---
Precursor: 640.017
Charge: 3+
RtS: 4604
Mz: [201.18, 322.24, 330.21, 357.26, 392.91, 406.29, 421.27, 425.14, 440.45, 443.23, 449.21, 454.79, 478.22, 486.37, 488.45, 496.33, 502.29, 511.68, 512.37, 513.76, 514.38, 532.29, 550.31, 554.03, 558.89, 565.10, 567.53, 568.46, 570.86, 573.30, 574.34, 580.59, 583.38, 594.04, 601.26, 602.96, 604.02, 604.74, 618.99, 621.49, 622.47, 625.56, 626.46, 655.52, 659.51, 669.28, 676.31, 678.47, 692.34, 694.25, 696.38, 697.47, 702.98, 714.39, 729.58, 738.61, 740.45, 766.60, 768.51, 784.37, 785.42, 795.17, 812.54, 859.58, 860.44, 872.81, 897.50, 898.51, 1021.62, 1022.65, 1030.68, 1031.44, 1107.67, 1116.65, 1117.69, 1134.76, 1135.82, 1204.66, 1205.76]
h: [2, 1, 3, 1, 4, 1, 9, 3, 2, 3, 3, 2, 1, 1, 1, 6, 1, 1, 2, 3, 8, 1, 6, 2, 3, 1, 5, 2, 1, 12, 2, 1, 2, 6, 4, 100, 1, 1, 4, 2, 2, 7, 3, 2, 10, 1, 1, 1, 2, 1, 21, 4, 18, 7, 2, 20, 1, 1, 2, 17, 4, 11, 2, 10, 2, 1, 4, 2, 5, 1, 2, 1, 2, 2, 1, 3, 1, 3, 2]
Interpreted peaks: 421.27 -> y3 | 550.31 -> y4 | 784.37 -> y6 | 392.91 -> y6++ | 897.50 -> y7 | 449.21 -> y7++ | 1204.66 -> y10 | 602.96 -> y10++ | 659.51 -> y11++ | 702.98 -> y12++ | 738.61 -> y13++ | 795.17 -> y14++ | 859.58 -> y15++ | 330.21 -> b3 | 443.23 -> b4 | 514.38 -> b5 | 601.26 -> b6 | 714.39 -> b7 | 454.79 -> b9++ | 1021.62 -> b10 | 1134.76 -> b11 | 594.04 -> y10-H2O++ | 496.33 -> b5-H2O | 583.38 -> b6-H2O | 696.38 -> b7-H2O | 558.89 -> b11-H2O++ | 573.30 -> a6 | 697.47 -> b7-H2O isotope | 785.42 -> y6 isotope | 898.51 -> y7 isotope | 1022.65 -> b10 isotope | 1135.82 -> b11 isotope | 1205.76 -> y10 isotope
Peptide matches:
1. SLELASIPPILFSEVM(ox)R - tentative
2. SLELASIPPIIFSEVM(ox)R - tentative

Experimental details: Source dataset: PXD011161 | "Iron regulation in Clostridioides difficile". The sample is from Clostridioides difficile 050-P50-2011. Sample details: material: cells (cytoplasmic proteome); genotype: wild type; treatment: high iron; dose: 15 µM iron; time: exponential growth phase; medium: Clostridium difficile minimal medium (CDMM). The peptides result from digestion with trypsin. For these measurements the instrument was LTQ Orbitrap Elite and fragmentation was done by CID. The fragment scans are low resolution (about ±0.5 m/z).